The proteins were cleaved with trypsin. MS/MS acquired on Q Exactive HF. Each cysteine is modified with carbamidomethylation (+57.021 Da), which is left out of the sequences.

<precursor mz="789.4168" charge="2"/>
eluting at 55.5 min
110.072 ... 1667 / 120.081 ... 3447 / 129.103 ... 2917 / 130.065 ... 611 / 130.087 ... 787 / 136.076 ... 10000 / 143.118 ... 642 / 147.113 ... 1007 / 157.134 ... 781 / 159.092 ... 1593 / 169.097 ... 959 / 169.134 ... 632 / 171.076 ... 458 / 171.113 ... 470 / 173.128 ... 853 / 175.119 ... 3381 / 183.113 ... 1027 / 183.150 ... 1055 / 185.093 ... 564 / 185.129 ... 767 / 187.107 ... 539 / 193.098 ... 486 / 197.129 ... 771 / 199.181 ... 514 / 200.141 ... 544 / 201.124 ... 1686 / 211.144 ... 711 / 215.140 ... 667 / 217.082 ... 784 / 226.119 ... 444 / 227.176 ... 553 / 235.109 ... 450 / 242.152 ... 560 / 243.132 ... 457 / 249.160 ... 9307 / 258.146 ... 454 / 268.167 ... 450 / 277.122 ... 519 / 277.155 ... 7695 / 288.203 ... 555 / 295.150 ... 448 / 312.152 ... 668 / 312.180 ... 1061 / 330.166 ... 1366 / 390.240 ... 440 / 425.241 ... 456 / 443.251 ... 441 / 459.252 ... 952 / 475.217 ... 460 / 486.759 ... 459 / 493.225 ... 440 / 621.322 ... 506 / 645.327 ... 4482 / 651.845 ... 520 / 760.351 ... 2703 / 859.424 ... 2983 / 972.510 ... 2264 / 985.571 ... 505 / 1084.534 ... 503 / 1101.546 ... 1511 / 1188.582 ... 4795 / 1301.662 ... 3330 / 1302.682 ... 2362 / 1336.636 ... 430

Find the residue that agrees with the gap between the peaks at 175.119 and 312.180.
The match is histidine (H): gap 137.061, residue mass 137.059.

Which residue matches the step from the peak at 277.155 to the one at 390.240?
Gap 113.085: leucine or isoleucine (L/I), residue mass 113.084.

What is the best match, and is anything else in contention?
1. YLLSELVDWFHR - 99%

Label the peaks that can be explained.
110.072 imm. H
120.081 imm. F
136.076 imm. Y
159.092 imm. W
173.128 int(LS-CO)
175.119 y1+
183.113 int(LS-H2O)
199.181 int(LL-CO)
201.124 int(LS)
215.140 int(EL-CO)
217.082 int(SE)
227.176 int(LL)
243.132 int(EL)
249.160 a2+
277.155 b2+
295.150 y2-NH3+
312.180 y2+
330.166 int(LSE)
390.240 b3+
443.251 int(LLSE)
459.252 y3+
486.759 y7++
645.327 y4+
760.351 y5+
859.424 y6+
972.510 y7+
1084.534 y8-NH3+
1101.546 y8+
1188.582 y9+
1301.662 y10+